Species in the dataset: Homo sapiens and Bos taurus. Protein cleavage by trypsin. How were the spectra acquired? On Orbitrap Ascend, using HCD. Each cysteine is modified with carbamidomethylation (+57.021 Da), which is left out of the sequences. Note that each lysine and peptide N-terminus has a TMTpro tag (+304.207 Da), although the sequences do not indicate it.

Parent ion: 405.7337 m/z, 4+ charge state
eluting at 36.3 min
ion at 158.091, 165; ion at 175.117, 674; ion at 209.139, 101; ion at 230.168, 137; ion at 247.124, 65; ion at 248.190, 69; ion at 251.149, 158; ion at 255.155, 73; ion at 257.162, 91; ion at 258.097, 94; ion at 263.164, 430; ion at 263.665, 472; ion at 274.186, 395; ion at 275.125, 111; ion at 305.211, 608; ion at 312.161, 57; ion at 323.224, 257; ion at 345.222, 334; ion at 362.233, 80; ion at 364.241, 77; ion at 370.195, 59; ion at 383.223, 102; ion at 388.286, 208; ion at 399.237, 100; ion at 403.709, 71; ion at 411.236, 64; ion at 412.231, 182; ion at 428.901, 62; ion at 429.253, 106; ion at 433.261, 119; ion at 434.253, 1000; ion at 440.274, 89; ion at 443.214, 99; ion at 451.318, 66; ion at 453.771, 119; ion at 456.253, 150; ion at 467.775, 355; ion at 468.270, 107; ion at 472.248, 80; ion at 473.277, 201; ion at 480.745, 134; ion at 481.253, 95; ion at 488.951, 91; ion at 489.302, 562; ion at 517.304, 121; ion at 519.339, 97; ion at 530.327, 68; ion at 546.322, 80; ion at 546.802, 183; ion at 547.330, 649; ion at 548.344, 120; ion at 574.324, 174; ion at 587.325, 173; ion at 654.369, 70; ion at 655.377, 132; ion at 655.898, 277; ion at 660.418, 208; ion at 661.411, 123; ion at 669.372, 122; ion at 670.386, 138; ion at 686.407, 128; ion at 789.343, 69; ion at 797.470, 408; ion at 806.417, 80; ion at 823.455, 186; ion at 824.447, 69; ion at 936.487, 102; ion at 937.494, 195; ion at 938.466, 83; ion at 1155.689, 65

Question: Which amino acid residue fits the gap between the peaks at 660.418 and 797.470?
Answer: Gap of 137.052 observed, consistent with residue mass 137.059 for histidine (H).

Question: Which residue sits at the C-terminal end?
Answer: Arginine (R)

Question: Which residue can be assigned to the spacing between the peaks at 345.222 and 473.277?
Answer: The gap is 128.055, which matches glutamine (Q), residue mass 128.059.

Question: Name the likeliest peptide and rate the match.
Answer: EILHHVNQAVR
Confidence: 99%

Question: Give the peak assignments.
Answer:
mz,ion
158.091,y1-NH3
175.117,y1
251.149,int. LH
257.162,y2-NH3
274.186,y2
275.125,int. HH
305.211,tag ion
345.222,y3
383.223,b7+++
399.237,b4++
403.709,y7-NH3++
412.231,y7++
434.253,b1
456.253,y4-NH3
467.775,b5++
472.248,y8-NH3++
473.277,y4
517.304,b6++
519.339,a2
547.330,b2
574.324,b7++
587.325,y5
660.418,b3
669.372,y6-NH3
686.407,y6
797.470,b4
806.417,y7-NH3
823.455,y7